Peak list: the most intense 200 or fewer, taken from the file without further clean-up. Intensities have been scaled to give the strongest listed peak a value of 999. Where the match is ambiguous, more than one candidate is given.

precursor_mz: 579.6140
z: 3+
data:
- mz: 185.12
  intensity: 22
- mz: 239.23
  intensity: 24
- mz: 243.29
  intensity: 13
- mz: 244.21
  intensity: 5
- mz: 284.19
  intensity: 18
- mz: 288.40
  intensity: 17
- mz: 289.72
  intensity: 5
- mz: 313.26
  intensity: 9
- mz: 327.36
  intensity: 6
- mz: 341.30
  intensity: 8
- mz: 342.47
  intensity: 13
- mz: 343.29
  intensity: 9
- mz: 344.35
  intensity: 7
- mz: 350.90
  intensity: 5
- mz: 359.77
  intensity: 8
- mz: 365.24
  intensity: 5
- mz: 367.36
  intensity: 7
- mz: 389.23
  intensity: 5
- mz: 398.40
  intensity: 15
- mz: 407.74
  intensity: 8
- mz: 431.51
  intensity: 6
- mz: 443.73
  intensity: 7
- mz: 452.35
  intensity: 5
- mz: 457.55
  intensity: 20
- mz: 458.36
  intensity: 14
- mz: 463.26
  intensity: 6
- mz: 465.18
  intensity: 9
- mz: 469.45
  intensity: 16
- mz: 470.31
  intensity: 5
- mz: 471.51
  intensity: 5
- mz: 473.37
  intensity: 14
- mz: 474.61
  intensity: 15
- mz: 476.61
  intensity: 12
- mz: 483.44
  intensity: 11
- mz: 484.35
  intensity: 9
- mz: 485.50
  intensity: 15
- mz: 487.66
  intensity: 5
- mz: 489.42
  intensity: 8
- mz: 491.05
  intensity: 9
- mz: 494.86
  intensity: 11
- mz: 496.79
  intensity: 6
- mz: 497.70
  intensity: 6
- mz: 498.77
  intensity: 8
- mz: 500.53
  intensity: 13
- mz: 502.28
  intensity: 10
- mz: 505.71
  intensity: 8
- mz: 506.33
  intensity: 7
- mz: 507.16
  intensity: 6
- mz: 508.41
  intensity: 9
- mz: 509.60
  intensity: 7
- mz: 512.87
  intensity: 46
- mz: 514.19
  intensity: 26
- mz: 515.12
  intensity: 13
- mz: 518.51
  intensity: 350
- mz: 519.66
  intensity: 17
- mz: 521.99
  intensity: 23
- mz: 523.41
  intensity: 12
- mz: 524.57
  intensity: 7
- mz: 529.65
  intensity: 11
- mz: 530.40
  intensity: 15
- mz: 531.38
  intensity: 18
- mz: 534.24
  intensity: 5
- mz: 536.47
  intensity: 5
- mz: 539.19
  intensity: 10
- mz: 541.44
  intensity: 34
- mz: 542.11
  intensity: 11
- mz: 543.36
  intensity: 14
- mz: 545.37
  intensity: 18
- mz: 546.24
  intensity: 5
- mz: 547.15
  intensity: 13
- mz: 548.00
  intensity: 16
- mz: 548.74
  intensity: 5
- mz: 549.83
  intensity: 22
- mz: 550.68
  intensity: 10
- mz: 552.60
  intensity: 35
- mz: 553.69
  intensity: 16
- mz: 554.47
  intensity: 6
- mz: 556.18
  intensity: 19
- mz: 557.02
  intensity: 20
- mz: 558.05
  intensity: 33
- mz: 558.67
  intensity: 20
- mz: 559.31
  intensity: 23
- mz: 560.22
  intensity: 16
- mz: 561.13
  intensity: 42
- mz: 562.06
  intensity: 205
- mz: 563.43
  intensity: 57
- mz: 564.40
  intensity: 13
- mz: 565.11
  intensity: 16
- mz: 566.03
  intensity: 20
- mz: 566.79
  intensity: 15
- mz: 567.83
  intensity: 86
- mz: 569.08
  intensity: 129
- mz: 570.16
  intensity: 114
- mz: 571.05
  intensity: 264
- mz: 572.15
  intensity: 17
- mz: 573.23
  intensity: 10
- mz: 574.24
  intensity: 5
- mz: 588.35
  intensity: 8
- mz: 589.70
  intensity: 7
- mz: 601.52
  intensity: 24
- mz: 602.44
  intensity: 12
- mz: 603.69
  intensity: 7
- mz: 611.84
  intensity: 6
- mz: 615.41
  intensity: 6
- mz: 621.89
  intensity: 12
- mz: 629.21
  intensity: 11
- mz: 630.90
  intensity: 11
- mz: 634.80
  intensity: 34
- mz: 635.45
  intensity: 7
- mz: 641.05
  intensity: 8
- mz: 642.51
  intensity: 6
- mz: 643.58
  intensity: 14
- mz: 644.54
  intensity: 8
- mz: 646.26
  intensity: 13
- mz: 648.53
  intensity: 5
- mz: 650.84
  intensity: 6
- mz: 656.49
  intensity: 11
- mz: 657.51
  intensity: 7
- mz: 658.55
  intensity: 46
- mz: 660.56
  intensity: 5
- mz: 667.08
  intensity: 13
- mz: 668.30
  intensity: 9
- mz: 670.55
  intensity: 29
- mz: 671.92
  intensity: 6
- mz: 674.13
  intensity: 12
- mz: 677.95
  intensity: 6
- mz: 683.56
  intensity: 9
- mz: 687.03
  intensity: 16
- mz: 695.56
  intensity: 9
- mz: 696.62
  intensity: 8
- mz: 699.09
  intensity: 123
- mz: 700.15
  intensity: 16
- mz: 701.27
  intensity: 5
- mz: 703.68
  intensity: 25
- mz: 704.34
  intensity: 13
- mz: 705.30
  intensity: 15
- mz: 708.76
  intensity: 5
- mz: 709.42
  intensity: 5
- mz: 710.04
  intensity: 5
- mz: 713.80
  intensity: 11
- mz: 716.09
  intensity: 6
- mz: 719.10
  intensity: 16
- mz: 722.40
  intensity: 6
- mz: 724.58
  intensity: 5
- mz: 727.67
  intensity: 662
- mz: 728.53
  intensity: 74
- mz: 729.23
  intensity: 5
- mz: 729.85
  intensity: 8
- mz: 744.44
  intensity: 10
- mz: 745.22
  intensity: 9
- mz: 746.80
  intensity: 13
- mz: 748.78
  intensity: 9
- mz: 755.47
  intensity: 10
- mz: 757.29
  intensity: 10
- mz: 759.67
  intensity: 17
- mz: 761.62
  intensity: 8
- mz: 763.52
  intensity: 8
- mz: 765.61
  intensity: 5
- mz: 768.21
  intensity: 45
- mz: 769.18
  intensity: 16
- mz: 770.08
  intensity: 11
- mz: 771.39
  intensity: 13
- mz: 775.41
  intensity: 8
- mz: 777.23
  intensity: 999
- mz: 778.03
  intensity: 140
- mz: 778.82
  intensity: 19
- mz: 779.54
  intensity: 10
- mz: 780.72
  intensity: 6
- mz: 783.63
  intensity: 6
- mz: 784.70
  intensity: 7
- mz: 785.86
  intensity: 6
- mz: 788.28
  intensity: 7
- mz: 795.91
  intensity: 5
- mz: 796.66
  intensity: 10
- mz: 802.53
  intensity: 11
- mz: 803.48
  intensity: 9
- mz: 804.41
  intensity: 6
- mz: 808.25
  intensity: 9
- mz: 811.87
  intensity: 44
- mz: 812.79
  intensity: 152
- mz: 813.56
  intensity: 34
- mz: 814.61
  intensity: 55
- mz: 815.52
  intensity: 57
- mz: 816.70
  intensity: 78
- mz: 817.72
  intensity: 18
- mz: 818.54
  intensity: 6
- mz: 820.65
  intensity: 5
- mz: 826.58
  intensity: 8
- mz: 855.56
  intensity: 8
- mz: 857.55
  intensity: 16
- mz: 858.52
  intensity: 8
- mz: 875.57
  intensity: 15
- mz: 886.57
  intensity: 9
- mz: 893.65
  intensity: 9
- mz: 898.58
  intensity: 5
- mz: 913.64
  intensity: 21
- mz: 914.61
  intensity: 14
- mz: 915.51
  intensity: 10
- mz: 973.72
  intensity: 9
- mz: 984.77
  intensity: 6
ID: LAVGGADEYRQPDAM(+15.99)K
Est. probability: 0.99
Mods: oxidation on M15; Theoretical neutral mass: 1735.8199 Da; Backbone bonds with an ion: 7 of 15; From protein: Uncharacterized protein (SELMODRAFT_165030, D8QSE4); Position in protein: 4-19; Observed mass: 1735.820 Da; Residues the ladder does not order: D7-E8, Y9-K16
Explained peaks:
185.12  b2
512.87  y8 2+
518.51  y14 3+
559.31  y5-H2O
569.08  y9-NH3 2+
634.80  y10 2+
670.55  y11 2+
699.09  y12 2+
727.67  y13 2+
777.23  y14 2+
812.79  y15 2+

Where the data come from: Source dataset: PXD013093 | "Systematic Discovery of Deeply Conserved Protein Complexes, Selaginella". The sample under study is from Selaginella moellendorffii. The sample: run type: fraction series; material: green tissue; extract: native protein extract, size exclusion chromatography; fraction: SEC fraction 12. Protein digestion was performed with trypsin. The measurements were made on Orbitrap Fusion Lumos. Expect fragment mass errors of up to 0.5 m/z.